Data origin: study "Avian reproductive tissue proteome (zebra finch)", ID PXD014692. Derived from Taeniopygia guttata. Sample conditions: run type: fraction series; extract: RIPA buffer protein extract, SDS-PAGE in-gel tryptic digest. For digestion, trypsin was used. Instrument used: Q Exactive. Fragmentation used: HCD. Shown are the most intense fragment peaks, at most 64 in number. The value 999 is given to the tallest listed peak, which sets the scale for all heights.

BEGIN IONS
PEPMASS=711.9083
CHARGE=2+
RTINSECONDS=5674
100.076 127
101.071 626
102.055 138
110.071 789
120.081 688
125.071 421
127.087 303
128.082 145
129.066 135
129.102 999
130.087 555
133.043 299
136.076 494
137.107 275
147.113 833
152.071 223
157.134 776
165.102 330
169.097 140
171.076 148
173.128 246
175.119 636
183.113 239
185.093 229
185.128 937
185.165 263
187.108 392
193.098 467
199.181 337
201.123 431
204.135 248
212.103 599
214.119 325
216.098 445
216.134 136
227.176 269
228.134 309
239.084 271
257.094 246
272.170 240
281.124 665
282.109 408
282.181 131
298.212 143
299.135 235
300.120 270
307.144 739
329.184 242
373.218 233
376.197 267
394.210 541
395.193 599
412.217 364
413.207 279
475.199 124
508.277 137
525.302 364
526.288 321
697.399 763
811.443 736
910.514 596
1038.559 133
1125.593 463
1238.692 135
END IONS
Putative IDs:
#1 AILSQVNPNLTPR (0.99)
Modified residues: none
Calculated mass: 1421.7991 Da
Cleavages seen: 9 of 12
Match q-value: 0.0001
Protein match: Zygote arrest 1 (ZAR1, A0A674GJ17)
Observed mass: 1421.802 Da
Order not fixed by the main ion series: A1-I2, P8-L10
Assigned peaks: {"185.128": "b2", "157.134": "a2", "697.399": "y6", "811.443": "y7", "175.119": "y1", "101.071": "immonium Q", "910.514": "y8", "1125.593": "y10", "329.184": "internal LSQ", "272.170": "y2", "373.218": "y3", "298.212": "b3", "1238.692": "y11", "1038.559": "y9"}